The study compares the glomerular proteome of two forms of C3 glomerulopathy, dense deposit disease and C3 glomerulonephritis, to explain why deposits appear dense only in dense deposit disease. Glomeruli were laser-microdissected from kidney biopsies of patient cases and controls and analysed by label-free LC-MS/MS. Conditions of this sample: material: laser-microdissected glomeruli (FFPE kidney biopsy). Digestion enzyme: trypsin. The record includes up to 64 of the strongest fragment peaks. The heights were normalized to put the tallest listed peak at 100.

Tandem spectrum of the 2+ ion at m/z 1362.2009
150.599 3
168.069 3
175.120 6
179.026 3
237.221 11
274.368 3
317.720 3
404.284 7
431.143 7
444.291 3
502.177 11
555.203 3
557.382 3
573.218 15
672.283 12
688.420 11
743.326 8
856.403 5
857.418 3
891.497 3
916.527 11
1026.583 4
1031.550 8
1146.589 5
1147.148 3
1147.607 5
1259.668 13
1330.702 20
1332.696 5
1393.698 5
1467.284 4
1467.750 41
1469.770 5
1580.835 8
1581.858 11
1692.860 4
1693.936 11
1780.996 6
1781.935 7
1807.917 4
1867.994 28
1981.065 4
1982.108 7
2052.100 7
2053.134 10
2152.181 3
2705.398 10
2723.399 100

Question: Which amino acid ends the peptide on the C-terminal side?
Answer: Arginine, R.

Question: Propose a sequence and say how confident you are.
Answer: DDEAAAVALSSLIHALDDLDMVAIVR, 99%

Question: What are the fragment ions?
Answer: y1 (175.120); b4 (431.143); b5 (502.177); b6-H2O (555.203); y5 (557.382); b6 (573.218); b7 (672.283); y6 (688.420); b8 (743.326); b9 (856.403); y8 (916.527); y9 (1031.550); y10 (1146.589); y22(2+) (1147.148); y11 (1259.668); y12 (1330.702); b14 (1393.698); y13 (1467.750); y14 (1580.835); b17 (1692.860); y15 (1693.936); y16 (1780.996); y17 (1867.994); y18 (1981.065); y19 (2052.100); precursor (2723.399)